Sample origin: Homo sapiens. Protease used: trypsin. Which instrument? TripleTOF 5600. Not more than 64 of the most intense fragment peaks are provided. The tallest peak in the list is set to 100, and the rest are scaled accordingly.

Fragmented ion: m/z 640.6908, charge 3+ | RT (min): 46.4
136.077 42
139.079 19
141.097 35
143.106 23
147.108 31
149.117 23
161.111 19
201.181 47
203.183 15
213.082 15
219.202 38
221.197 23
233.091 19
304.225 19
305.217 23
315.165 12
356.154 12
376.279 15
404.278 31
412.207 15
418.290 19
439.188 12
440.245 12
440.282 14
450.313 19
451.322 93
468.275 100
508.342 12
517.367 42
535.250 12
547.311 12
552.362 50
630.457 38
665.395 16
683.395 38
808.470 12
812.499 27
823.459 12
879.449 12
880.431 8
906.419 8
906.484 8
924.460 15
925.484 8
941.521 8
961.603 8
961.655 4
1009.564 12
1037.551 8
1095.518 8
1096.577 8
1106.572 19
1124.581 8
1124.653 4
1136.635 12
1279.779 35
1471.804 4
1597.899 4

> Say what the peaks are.
y(1) (451.32), y(2) (552.36), y(3) (683.40), b(1) (468.28), b(5) (924.46), b(6) (1037.55), b(7) (1124.58), y(3)-H2O (665.40), b(2)-H2O (547.31), b(7)-H2O (1106.57), a(1) (440.28), a(7) (1096.58), imm(Y) (136.08)

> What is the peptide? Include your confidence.
- [iTRAQ8plex]-YPEETLSLMTK[iTRAQ8plex], 99%

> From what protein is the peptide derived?
DNA-dependent protein kinase catalytic subunit (PRKDC, P78527), residues 3475 to 3485.

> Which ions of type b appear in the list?
b1, b5, b6 and b7.